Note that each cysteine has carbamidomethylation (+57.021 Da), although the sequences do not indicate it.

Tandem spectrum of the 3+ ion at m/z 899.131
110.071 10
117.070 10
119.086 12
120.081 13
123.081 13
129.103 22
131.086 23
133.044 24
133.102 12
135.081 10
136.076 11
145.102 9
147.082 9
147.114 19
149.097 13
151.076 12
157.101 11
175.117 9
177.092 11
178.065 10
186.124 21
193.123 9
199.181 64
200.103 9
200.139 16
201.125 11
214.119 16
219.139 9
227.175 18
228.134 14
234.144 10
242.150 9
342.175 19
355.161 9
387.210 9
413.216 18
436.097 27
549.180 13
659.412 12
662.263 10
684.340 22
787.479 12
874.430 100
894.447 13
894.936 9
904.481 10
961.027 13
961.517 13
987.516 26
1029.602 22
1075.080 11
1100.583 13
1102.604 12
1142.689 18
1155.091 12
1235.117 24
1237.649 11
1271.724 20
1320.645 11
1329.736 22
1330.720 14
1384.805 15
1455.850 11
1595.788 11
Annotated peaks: y1 +K (147.11); y2 +S (234.14); y9 (874.43); y10 +I (987.52); y11 +L (1100.58); y12 +H (1237.65); y17++ (904.48); y18++ +L (961.03); y20++ +DI (1075.08); y21++ +C (1155.09); y22++ +C (1235.12); b2 +LI (227.18); b3 +C (387.21); b5 +CD (662.26); b13 (1595.79); y1-H2O (129.10); a2 (199.18); internal-CCD (436.10); internal-ICCD (549.18); imm H (110.07); imm C(cam) (133.04)
Plausible peptides: {"LICCDILDVLDKHLIPAANTGESK": 0.99}
Modified residues: only the fixed ones | Formula: C116H195N31O38S2 | Bonds covered: 12 of 23 | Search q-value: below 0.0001 | Source protein: 14-3-3 protein epsilon (YWHAE, P62258) | Species: Homo sapiens | Neutral mass: 2694.371 Da | Stretches of unproven order: D8-K12, P16-E22

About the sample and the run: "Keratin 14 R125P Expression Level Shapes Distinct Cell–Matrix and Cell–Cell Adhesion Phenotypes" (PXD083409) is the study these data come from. Material from Homo sapiens was analysed. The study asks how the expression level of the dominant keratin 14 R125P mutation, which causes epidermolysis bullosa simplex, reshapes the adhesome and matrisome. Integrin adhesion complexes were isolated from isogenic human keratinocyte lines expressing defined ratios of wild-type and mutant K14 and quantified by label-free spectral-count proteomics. Sample details: material: integrin adhesion complexes from keratinocytes; time: 72 h culture; extract: DTBP-crosslinked integrin adhesion complex isolation, in-gel trypsin digestion. Peptides were produced with trypsin as the protease. Tandem mass spectra were obtained on Q Exactive HF.